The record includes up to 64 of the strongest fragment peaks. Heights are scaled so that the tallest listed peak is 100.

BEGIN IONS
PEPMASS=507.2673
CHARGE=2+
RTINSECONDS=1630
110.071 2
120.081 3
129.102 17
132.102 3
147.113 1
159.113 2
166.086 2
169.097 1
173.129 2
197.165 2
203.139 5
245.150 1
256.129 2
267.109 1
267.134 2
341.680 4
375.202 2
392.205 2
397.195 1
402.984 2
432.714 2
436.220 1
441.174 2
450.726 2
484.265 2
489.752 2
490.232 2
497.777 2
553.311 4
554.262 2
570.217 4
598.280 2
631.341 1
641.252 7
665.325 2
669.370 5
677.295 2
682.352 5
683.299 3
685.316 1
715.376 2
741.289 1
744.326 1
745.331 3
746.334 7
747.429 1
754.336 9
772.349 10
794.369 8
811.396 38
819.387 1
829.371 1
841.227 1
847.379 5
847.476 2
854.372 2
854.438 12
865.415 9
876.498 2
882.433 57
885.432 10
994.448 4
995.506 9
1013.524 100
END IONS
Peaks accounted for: 132.102 is y1, 203.139 is y2, 598.280 is y5, 685.316 is y6, 772.349 is y7, 885.432 is y8, 553.311 is b5, 682.352 is b6, 341.680 is b6++, 811.396 is b7, 882.433 is b8, 754.336 is y7-H2O, 665.325 is b6-NH3, 794.369 is b7-NH3, 397.195 is b7-H2O++, 432.714 is b8-H2O++, 854.438 is a8, 1013.524 is parent, 267.109 is int(HE), 441.174 is int(SSHE), 110.071 is Imm-H
Rank 1: KLSSHEEAL
ID confidence: firm, 99%
Runners-up: none close
Modifications: none
Calculated monoisotopic mass: 1012.5189 Da
Intensity explained: 69%
Bonds covered: 8 of 8
Measured neutral mass: 1012.520 Da

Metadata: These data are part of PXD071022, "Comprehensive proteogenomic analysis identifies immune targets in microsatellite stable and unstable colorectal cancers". organism=Homo sapiens. Conditions of this sample: material: primary tumor tissue (colon); clinical group: gastrointestinal stromal tumor; extract: HLA class I peptides (W6/32 immunoprecipitation). Take into account that no protease digestion was applied to these peptides. The experiment used Orbitrap Ascend as its mass spectrometer.